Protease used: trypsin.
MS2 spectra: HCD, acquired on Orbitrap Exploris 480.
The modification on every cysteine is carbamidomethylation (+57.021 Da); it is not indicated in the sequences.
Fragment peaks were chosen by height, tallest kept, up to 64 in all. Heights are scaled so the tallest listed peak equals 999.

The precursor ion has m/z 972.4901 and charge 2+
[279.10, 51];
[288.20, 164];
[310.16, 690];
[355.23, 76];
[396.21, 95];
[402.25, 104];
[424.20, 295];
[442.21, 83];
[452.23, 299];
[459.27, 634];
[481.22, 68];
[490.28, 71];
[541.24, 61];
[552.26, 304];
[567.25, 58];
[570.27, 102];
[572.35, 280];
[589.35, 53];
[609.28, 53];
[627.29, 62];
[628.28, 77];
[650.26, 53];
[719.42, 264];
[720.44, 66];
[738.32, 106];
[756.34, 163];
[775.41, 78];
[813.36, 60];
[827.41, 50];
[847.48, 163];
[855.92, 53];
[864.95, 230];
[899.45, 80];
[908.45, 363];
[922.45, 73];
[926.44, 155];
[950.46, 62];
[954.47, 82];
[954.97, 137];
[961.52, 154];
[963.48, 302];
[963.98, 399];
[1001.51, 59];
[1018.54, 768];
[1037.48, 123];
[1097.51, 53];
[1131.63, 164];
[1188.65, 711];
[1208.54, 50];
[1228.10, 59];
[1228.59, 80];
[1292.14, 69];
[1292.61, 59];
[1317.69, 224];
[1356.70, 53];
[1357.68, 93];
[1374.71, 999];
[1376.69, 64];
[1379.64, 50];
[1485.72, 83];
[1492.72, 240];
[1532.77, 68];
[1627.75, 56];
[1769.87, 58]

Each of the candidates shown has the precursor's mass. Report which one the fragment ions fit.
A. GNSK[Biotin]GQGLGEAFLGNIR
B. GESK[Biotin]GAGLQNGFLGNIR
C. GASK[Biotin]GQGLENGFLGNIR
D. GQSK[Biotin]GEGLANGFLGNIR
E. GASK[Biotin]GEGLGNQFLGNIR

GASK[Biotin]GEGLGNQFLGNIR, option E. Matched b and y ions per candidate: 7 for A, 14 for B, 13 for C, 12 for D and 22 for E.

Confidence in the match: highly likely
Marked peaks: {"288.20": "y2", "402.25": "y3", "424.20": "internal SK[Biotin]-H2O", "442.21": "internal SK[Biotin]", "459.27": "y4", "552.26": "b4-H2O", "570.27": "b4", "572.35": "y5", "609.28": "b5-H2O", "627.29": "b5", "628.28": "internal SK[Biotin]GE", "719.42": "y6", "738.32": "b6-H2O", "756.34": "b6", "813.36": "b7", "847.48": "y7", "864.95": "y14²⁺", "899.45": "y15-H2O²⁺", "908.45": "y15²⁺", "926.44": "b8", "961.52": "y8", "963.48": "parent-H2O²⁺", "963.98": "parent-NH3²⁺", "1001.51": "y9-NH3", "1018.54": "y9", "1097.51": "b10", "1131.63": "y10", "1188.65": "y11", "1208.54": "b11-NH3", "1317.69": "y12", "1356.70": "y13-H2O", "1357.68": "y13-NH3", "1374.71": "y13", "1485.72": "b13", "1769.87": "b16"}